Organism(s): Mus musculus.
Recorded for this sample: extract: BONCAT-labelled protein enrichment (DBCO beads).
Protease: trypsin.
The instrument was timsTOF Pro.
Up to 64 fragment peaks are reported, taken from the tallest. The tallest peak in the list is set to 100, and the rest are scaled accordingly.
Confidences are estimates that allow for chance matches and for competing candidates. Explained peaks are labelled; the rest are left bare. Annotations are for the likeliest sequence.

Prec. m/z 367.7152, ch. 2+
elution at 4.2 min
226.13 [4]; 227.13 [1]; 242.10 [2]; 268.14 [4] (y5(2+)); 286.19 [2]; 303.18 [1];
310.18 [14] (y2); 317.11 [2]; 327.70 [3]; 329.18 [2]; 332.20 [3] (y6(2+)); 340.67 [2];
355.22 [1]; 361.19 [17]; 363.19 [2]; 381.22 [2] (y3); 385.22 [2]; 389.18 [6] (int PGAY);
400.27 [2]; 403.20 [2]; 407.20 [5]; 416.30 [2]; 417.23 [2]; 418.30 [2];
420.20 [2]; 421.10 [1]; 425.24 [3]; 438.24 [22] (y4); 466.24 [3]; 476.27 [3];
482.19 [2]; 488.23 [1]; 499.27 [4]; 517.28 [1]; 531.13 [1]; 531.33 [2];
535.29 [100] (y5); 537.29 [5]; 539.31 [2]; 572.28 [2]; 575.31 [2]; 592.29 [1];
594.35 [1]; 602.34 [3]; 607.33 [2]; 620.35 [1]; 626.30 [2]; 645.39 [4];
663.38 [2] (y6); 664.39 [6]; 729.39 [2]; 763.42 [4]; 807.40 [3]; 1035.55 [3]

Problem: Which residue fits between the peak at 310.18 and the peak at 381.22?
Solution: Between the peaks lies a gap of 71.04, matching alanine (A), for which the residue mass is 71.04.

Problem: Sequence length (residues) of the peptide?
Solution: It has 7 residues.

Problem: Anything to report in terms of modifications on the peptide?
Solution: No, none to report.

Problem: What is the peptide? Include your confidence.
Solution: AKPGAYK (confidence 98%)

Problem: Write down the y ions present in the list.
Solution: y2, y3, y4, y5 and y6.

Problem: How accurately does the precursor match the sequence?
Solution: Since the calculated m/z is 367.7134, the error works out to +4.9 ppm.

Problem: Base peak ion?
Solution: m/z 535.29 is due to y5, that is, the last 5 residues (PGAYK), charge 1+.

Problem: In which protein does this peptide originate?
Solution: BOS complex subunit NOMO1 (Nomo1, Q6GQT9), residues 449 to 455.